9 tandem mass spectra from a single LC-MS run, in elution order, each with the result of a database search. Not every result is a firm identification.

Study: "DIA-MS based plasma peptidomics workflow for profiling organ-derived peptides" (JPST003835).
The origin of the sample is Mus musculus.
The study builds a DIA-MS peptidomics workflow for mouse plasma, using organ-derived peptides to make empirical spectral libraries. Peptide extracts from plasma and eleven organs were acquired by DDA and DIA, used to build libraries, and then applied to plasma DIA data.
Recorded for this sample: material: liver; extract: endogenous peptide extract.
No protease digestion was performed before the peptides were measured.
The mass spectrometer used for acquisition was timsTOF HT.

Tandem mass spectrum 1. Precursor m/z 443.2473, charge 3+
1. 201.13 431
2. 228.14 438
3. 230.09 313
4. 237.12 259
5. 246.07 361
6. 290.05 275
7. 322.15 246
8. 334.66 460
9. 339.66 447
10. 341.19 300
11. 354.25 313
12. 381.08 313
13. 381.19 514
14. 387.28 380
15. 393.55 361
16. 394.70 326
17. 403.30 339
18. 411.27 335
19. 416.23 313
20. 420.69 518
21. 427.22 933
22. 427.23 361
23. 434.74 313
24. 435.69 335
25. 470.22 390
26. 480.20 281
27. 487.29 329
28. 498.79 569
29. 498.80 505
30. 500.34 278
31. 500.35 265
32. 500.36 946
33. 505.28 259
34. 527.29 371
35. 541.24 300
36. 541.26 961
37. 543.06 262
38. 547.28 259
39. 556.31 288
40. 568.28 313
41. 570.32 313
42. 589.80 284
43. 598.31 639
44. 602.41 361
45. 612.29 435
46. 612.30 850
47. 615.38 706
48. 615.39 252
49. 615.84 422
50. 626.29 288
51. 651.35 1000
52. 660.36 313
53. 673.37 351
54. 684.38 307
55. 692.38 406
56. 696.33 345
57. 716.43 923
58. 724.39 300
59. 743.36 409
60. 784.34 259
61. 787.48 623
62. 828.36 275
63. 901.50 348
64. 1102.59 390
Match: PTDINATDPKKK
Est. probability: 0.99
Modifications: none; Calculated mass: 1326.7143 Da; Intensity explained: 34%; Protein: All-trans-retinol dehydrogenase [NAD(+)] ADH4 (Adh4, Q9QYY9); Measured neutral mass: 1326.720 Da; Order taken from the database: T2-I4
Fragment assignments: 341.19 DPK internal | 354.25 PKK internal | 403.30 y3 | 427.22 b4 | 498.80 y9-18^2 | 500.36 y4 | 541.26 b5 | 556.31 y10-18^2 | 612.30 b6 | 615.38 y5 | 615.84 y11^2 | 696.33 b7-17 | 716.43 y6 | 787.48 y7 | 828.36 b8 | 901.50 y8

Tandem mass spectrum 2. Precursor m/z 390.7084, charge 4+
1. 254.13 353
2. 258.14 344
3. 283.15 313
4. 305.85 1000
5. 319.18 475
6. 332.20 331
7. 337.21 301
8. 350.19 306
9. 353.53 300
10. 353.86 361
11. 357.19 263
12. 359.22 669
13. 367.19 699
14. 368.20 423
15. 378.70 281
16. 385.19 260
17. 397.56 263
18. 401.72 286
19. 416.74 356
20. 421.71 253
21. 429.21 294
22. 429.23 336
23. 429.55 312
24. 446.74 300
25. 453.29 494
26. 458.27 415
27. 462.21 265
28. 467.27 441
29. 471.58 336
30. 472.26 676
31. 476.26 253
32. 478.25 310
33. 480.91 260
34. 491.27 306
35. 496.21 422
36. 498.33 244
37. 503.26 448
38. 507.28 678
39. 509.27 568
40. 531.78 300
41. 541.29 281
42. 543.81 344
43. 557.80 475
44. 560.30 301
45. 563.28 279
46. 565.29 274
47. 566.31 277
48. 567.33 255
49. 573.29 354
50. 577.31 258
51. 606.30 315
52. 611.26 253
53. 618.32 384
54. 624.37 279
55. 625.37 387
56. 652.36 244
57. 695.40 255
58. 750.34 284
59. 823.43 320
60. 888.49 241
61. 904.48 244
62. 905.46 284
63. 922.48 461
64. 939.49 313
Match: PEHVNRPINGNGKQ
Est. probability: 0.90
Modifications: none; Calculated mass: 1558.7964 Da; Intensity explained: 18%; Measured neutral mass: 1558.804 Da; Order taken from the database: P1-R6, P7-I8, K13-Q14
Fragment assignments: 258.14 y2-17 | 332.20 y3 | 357.19 y7-17^2 | 367.19 b6^2 | 429.21 b12^3 | 429.55 b12^3 isotope | 472.26 b8^2 | 503.26 y5 | 557.80 b10^2 | 606.30 b11-17^2

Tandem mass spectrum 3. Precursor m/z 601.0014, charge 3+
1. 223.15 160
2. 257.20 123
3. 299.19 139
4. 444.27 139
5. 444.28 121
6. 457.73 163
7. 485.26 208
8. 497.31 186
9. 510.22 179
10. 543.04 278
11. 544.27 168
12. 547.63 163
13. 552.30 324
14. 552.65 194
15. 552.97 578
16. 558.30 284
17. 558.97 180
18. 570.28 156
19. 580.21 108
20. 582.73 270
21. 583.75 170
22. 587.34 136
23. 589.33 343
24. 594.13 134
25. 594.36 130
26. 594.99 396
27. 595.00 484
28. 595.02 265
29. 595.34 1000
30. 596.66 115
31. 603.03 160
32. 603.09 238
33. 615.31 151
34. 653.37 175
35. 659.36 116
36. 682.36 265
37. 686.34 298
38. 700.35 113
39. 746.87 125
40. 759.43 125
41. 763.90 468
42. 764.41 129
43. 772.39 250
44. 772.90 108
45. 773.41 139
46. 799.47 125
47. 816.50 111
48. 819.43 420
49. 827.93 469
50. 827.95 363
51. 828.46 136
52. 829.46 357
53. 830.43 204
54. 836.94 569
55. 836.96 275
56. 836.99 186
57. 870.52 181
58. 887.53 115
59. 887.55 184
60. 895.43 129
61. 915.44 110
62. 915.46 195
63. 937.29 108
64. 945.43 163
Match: AARNMAALDAADRAKKK
Est. probability: 0.90
Modifications: none; Calculated mass: 1799.9788 Da; Intensity explained: 29%; Protein: CDP-diacylglycerol--inositol 3-phosphatidyltransferase (Cdipt, Q8VDP6); Measured neutral mass: 1799.982 Da; Order taken from the database: A1-M5, L8-D9, A11-K15
Fragment assignments: 257.20 y2-18 | 444.27 y8^2 | 457.73 b9^2 | 544.27 b5 | 594.99 prec-18^3 | 595.34 prec-17^3 | 615.31 b6 | 686.34 b7 | 763.90 b15^2 | 799.47 y7-17 | 816.50 y7 | 819.43 b16-17^2 | 827.95 b16^2 | 870.52 y8-17 | 887.55 y8

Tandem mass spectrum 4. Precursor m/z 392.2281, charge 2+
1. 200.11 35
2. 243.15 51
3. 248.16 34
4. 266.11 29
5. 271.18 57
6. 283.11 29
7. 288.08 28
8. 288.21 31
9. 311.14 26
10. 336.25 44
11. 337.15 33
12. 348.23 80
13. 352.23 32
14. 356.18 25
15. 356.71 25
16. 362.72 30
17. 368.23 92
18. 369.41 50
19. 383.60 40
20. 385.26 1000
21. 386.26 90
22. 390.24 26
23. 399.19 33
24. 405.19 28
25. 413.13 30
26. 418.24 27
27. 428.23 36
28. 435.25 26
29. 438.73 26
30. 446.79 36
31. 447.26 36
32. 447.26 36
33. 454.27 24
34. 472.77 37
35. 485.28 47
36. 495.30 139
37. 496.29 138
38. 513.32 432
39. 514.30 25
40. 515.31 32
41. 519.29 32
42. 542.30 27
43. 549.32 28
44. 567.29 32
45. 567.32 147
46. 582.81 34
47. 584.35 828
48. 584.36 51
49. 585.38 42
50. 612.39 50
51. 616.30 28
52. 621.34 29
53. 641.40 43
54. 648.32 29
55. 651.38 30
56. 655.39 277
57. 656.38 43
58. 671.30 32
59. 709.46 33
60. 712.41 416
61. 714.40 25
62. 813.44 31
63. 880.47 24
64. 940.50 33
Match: AGAAQPLR
Est. probability: 0.99
Modifications: none; Calculated mass: 782.4399 Da; Intensity explained: 67%; Protein: Apolipoprotein E (Apoe, P08226); Measured neutral mass: 782.442 Da; Order taken from the database: L7-R8
Fragment assignments: 200.11 b3 | 271.18 y2-17 | 288.21 y2 | 356.71 y7^2 | 368.23 y3-17 | 385.26 y3 | 399.19 b5 | 495.30 y4-18 | 496.29 y4-17 | 513.32 y4 | 567.32 y5-17 | 584.35 y5 | 655.39 y6 | 712.41 y7

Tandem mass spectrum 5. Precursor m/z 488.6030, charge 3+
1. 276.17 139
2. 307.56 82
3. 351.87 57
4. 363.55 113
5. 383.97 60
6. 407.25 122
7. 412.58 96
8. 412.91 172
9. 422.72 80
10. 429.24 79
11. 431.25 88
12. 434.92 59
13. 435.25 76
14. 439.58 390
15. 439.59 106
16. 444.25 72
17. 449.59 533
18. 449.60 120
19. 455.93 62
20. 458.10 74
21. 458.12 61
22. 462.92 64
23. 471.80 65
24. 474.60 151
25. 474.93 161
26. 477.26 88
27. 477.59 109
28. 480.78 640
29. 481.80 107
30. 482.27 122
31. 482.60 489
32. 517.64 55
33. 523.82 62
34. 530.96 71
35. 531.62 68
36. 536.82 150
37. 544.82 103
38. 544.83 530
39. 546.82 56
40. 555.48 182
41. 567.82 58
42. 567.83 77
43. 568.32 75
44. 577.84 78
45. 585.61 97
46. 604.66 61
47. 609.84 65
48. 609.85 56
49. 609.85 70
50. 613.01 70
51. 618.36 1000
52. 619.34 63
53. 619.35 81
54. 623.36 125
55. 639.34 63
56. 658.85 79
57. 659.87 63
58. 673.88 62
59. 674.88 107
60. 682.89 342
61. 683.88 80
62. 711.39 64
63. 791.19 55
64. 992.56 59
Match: [Acetyl]-GEFKVHRVRFF
Est. probability: 0.99
Modifications: acetylation on the N-terminus; Calculated mass: 1462.7834 Da; Intensity explained: 38%; Protein: U3 small nucleolar RNA-associated protein 4 homolog (Utp4, Q8R2N2); Measured neutral mass: 1462.787 Da; Order taken from the database: H6-R7, V8-F11
Fragment assignments: 412.58 y9^3 | 431.25 y6^2 | 480.78 y7^2 | 482.60 prec-18^3 | 544.83 y8^2 | 568.32 y4 | 609.85 y9-17^2 | 618.36 y9^2 | 673.88 y10-18^2 | 682.89 y10^2

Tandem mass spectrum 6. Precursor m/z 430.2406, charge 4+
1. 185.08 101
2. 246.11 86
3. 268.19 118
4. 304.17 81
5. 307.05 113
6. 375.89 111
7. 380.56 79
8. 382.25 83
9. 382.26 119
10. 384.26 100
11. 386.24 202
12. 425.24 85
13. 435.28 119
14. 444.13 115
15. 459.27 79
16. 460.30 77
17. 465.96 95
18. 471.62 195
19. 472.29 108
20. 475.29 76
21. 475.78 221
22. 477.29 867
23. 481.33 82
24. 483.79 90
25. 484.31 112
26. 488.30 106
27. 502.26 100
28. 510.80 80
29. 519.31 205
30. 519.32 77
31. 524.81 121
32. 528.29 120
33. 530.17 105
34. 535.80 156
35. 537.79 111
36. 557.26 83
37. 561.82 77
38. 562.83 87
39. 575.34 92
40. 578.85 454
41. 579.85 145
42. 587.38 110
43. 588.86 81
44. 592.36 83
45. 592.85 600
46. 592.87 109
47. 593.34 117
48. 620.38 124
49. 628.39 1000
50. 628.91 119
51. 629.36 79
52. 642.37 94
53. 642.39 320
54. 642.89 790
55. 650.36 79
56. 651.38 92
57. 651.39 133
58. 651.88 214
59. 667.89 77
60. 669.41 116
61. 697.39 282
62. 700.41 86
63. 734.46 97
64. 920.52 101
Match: [Acetyl]-MDPRKVSELRAFVK
Est. probability: 0.90
Modifications: acetylation on the N-terminus; Calculated mass: 1716.9345 Da; Intensity explained: 13%; Protein: Hsc70-interacting protein (St13, Q99L47); Measured neutral mass: 1716.933 Da; Order taken from the database: M1-D2, P3-R4, S7-L9, R10-K14
Fragment assignments: 475.29 y8^2 | 477.29 y12^3 | 524.81 y9^2 | 579.85 y10-18^2 | 588.86 y10^2 | 620.38 y5

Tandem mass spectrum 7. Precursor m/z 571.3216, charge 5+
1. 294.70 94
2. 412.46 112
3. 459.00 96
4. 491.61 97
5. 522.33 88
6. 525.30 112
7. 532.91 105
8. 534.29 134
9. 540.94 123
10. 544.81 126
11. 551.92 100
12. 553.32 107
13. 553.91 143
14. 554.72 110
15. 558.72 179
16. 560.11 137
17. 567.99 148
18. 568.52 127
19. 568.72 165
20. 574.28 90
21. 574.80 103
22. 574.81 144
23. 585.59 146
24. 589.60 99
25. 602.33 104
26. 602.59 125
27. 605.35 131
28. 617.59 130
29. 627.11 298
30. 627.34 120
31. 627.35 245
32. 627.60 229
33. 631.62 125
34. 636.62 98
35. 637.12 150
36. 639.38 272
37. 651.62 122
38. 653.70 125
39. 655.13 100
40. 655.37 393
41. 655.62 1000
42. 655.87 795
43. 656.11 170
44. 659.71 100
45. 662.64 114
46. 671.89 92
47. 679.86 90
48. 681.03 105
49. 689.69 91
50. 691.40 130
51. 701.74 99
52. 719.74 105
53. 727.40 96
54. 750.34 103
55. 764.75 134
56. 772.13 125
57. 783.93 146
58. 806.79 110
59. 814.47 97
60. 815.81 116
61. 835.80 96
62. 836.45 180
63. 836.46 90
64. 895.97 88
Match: SFISKDSIQKSLHM[Oxidation]YLEKLKQKKG
Est. probability: 0.55
Other possibilities: AAGKQLEKNQLEKIQKETALLQELE [0.05]; something else [0.40]
The fragments do not clearly separate these candidates.
Measured neutral mass: 2851.572 Da
Fragment assignments for the first candidate: 294.70 y5^2 | 553.91 y23^5 | 602.33 b11-18^2 | 691.40 y11^2 | 727.40 b13-18^2 | 806.79 y20^3 | 835.80 y21^3

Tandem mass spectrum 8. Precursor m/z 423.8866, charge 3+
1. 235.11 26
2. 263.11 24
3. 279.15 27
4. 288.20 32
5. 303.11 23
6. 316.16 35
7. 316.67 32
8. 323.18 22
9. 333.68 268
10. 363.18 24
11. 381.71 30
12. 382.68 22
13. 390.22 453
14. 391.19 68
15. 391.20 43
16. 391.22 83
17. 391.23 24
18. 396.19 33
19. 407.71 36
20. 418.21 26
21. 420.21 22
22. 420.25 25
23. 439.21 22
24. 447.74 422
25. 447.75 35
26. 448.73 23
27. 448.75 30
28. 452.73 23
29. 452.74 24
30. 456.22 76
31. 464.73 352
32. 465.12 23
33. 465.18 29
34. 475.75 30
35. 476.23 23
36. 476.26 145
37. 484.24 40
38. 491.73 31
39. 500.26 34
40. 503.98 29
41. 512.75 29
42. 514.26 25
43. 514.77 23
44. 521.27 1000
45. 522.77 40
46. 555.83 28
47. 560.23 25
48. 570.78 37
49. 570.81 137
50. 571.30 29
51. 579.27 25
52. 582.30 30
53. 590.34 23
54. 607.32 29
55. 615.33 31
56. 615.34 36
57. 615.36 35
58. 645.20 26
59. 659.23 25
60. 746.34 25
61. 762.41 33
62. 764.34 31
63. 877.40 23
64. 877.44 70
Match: EVFDFRGMRL
Est. probability: 0.99
Modifications: none; Calculated mass: 1268.6336 Da; Intensity explained: 54%; Protein: Nck-associated protein 1 (Nckap1, P28660); Measured neutral mass: 1268.638 Da; Order taken from the database: F5-R6, G7-M8, R9-L10
Fragment assignments: 288.20 y2 | 381.71 y6-17^2 | 390.22 y6^2 | 418.21 prec-17^3 | 447.74 y7^2 | 476.23 DFRG internal | 476.26 y4 | 491.73 b8^2 | 512.75 y8-17^2 | 521.27 y8^2 | 570.81 y9^2 | 615.34 y5-17 | 762.41 y6-17 | 877.44 y7-17

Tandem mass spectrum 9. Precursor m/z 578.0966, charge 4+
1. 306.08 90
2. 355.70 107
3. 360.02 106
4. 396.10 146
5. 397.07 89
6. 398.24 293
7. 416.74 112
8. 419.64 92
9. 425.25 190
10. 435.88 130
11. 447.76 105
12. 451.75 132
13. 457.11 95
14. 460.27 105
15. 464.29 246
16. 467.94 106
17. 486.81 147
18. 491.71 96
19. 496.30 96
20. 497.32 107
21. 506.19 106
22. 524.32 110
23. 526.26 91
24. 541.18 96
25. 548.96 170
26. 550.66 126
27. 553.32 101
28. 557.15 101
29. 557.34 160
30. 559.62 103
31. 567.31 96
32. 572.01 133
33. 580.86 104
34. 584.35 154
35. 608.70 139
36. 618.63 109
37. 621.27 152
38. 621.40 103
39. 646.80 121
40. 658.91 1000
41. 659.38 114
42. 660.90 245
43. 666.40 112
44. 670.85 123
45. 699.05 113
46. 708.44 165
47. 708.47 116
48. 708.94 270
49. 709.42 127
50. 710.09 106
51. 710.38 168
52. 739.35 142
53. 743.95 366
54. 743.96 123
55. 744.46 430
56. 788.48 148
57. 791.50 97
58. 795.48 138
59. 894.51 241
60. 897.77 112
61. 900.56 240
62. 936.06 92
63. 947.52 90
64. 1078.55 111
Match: ALKQPDGIAVVGIFLKIGREKG
Est. probability: 0.90
Modifications: none; Calculated mass: 2308.3631 Da; Intensity explained: 31%; Protein: Carbonic anhydrase 3 (Ca3, P16015); Measured neutral mass: 2308.357 Da; Order taken from the database: A1-K3, Q4-G7, V11-G12, L15-K16, I17-G22
Fragment assignments: 355.70 b7^2 | 447.76 b9^2 | 496.30 y14^3 | 524.32 y9^2 | 580.86 y10^2 | 658.91 y12^2 | 659.38 y6 | 666.40 y19^3 | 708.44 y13^2 | 708.94 y13^2 isotope | 710.38 b7 | 743.96 y14^2 | 791.50 y15-18^2 | 894.51 b9 | 900.56 y8